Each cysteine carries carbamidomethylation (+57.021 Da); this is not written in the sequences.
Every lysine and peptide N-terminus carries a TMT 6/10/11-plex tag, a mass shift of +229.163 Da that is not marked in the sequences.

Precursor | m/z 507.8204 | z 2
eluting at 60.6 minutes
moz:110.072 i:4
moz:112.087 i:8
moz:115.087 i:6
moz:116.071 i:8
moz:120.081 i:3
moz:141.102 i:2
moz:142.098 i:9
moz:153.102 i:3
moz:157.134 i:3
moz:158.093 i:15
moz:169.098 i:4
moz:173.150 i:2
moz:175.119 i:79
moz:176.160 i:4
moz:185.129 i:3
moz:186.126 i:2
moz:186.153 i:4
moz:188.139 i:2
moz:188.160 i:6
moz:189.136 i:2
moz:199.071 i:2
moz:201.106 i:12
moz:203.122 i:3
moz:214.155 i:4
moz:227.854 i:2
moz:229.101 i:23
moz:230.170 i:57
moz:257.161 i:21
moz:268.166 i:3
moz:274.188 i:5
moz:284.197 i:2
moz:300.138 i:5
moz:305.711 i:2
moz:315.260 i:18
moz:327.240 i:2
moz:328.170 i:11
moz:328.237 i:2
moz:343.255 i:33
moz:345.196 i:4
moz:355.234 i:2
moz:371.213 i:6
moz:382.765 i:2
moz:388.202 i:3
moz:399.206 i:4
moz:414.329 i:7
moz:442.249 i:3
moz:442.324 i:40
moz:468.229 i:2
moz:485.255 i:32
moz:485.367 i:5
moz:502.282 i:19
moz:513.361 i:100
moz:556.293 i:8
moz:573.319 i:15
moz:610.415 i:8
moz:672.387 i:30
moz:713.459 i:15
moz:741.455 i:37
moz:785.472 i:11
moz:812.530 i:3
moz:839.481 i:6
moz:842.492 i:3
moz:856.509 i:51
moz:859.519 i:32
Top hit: LVAPMVR (0.99)
Mods: only the fixed ones; Calculated mass: 1013.6259 Da; Matched intensity: 75%; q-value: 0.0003; Neutral mass: 1013.626 Da; Residues whose order the peaks leave open: none
Fragment assignments: 112.087 (imm(R-17)); 141.102 (int. AP-28); 158.093 (y1-17); 169.098 (int. AP); 175.119 (y1); 201.106 (int. PM-28); 229.101 (int. PM); 230.170 (cleaved tag); 257.161 (y2-17); 268.166 (int. VAP); 274.188 (y2); 300.138 (int. APM); 315.260 (a1); 328.170 (int. PMV); 343.255 (b1); 388.202 (y3-17); 399.206 (int. VAPM); 414.329 (a2); 442.324 (b2); 485.255 (y4-17); 485.367 (a3); 502.282 (y4); 513.361 (b3); 556.293 (y5-17); 573.319 (y5); 610.415 (b4); 672.387 (y6); 713.459 (a5); 741.455 (b5)

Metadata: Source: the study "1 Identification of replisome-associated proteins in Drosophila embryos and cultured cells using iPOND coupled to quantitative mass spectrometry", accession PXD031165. Sampled organism(s): Drosophila melanogaster. Protease used: trypsin. The method of fragmentation was HCD.